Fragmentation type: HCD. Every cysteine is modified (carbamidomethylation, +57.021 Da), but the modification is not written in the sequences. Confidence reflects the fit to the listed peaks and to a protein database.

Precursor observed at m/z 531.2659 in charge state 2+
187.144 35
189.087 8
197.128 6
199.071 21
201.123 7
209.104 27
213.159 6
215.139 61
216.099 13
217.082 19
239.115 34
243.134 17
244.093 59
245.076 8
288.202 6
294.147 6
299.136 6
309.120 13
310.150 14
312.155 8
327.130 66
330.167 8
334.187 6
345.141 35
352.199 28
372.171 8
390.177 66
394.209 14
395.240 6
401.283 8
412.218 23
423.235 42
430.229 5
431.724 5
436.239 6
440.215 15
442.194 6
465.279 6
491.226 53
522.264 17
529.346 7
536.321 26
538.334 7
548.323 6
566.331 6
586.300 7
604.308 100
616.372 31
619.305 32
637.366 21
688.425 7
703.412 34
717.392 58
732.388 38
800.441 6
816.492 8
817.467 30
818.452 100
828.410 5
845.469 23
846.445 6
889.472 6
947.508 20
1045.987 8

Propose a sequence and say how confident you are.
1. DGATILTHAY | very strong, 99%

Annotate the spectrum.
187.144 (int TI-CO) | 197.128 (int TI-H2O) | 209.104 (int HA) | 215.139 (int TI) | 216.099 (a3) | 239.115 (int TH) | 244.093 (b3) | 310.150 (int THA) | 327.130 (b4-H2O) | 334.187 (int LTH-H2O) | 345.141 (b4) | 352.199 (int LTH) | 390.177 (y3) | 423.235 (int LTHA) | 431.724 (b9-H2O 2+) | 436.239 (y8-H2O 2+) | 440.215 (b5-H2O) | 465.279 (int ILTH) | 491.226 (y4) | 522.264 (p-H2O 2+) | 586.300 (y5-H2O) | 604.308 (y5) | 717.392 (y6) | 800.441 (y7-H2O) | 818.452 (y7) | 889.472 (y8)